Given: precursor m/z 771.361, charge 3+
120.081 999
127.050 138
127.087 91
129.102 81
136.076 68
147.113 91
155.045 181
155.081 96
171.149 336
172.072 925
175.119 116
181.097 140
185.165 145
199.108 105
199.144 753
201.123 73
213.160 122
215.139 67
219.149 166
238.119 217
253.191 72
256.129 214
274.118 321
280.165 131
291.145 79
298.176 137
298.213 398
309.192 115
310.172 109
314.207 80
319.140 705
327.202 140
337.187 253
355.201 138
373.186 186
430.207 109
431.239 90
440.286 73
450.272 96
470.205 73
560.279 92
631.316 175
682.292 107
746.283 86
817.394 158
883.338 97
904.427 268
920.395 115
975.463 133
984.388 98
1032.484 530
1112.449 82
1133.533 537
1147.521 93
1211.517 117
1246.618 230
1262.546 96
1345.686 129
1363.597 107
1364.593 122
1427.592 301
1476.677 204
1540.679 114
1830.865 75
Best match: GNFVGPTVITDVQTHM[Oxidation]EC[Carbamidomethyl]YK
Chance of being right: 99%
Other contenders: none
PTMs: oxidation on M16 and carbamidomethylation on C18 | Molecular formula: C100H154N26O33S2 | Theoretical neutral mass: 2311.0613 Da | Intensity explained: 46% | Backbone bonds with an ion: 12 of 19 | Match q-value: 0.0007 | Species: Spodoptera frugiperda | Order not fixed by the main ion series: G1-N2, V4-V8, T10-D11, M16-E17
Assigned peaks:
147.113: y1+
310.172: y2+
470.205: y3+
746.283: y5+
883.338: y6+
984.388: y7+
1112.449: y8+
1211.517: y9+
1427.592: y11+
1540.679: y12+
172.072: b2+
319.140: b3+
129.102: y1-H2O+
920.395: y7-CH4SO+
1147.521: y9-CH4SO+
1262.546: y10-CH4SO+
1363.597: y11-CH4SO+
1476.677: y12-CH4SO+
1830.865: y16-CH4SO+
155.045: b2-NH3+
291.145: a3+
238.119: internal GPT-H2O
256.129: internal GPT
280.165: internal PTV-H2O
298.176: internal PTV
314.207: internal TVI
120.081: imm F
136.076: imm Y
1364.593: y11-CH4SO+ isotope

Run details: Species in the dataset: Spodoptera frugiperda and Trichoplusia ni. Recorded for this sample: strain: Sf21; material: cells; extract: tryptic peptides, high pH reversed-phase prefractionated; method: MaxQuant Andromeda peak list, HCD FTMS. Digestion was done with trypsin. Where isotope peaks gave a fragment's charge, it was converted to its singly charged m/z.